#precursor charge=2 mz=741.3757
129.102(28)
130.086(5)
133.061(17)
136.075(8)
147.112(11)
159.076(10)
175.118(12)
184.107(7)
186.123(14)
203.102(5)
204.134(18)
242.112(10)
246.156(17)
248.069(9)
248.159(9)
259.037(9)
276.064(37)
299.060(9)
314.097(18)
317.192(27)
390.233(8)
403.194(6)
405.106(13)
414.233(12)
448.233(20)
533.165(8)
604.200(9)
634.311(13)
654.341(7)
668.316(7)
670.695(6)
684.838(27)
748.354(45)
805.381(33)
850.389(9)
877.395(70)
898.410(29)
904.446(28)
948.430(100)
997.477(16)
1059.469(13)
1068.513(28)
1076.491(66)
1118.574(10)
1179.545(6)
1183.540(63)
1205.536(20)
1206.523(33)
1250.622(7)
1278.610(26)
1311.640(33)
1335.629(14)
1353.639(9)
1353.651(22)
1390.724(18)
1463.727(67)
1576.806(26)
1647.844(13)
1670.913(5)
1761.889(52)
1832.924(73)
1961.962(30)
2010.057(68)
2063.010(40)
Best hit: LGKDAVEDLESVGK + a sodium ion in place of a proton (+21.982 Da) (site open)
P(correct): 90%
Close rivals: -
Protein: Dermcidin (DCD, P81605); Organism: Homo sapiens; Observed mass: 1480.737 Da
Ions assigned:
m/z 147.112: y1 +K
m/z 204.134: y2 +G
m/z 390.233: y4 +SV
m/z 654.341: y6 +LE[Cation:Na]
m/z 898.410: y8 +ED
m/z 997.477: y9 +V
m/z 1068.513: y10 +A
m/z 1183.540: y11 +D
m/z 1311.640: y12 +K
m/z 684.838: y13^2 +G
m/z 414.233: b4
m/z 1179.545: b11
m/z 1278.610: b12 +V
m/z 1335.629: b13 +G
m/z 668.316: b13^2
m/z 129.102: y1-H2O
m/z 130.086: y1-NH3
m/z 186.123: y2-H2O
m/z 1250.622: a12

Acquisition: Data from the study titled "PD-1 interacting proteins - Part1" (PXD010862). Organism of origin: Mus musculus. Conditions of this sample: material: CD4+ effector T cells; extract: Strep-Tactin affinity purification of PD-1 complexes. enzyme=trypsin. Measured on Orbitrap Fusion Lumos. Note that fragments of known charge are reported as if singly charged.